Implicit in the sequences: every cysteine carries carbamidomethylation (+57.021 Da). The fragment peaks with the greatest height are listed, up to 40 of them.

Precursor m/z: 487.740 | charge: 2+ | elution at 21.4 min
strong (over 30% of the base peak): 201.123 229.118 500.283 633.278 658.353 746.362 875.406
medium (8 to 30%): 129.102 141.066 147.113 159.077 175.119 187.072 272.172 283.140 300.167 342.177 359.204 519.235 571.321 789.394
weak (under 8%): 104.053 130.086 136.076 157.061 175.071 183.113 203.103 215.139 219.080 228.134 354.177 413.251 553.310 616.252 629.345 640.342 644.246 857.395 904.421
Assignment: VEINCPSR
Estimated confidence: 99%
Mods: only the fixed ones
Chemical formula: C39H67N13O14S
Backbone bonds with an ion: 6 of 7
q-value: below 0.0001
Protein's organism: Sulfurospirillum multivorans
Labelled peaks:
mz,ion
175.119,y1
201.123,a2
228.134,internal IN
229.118,b2
342.177,y3-NH3
359.204,y3
519.235,y4
616.252,y5-NH3
633.278,y5
746.362,y6
857.395,y7-H2O
875.406,y7

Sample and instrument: Species in the dataset: Sulfurospirillum multivorans and Sulfurospirillum cavolei NBRC 109482. Sample details: material: cells; extract: crude extract, short SDS gel cleanup. Cleavage enzyme: trypsin. Recorded with HCD fragmentation (instrument: Orbitrap Fusion).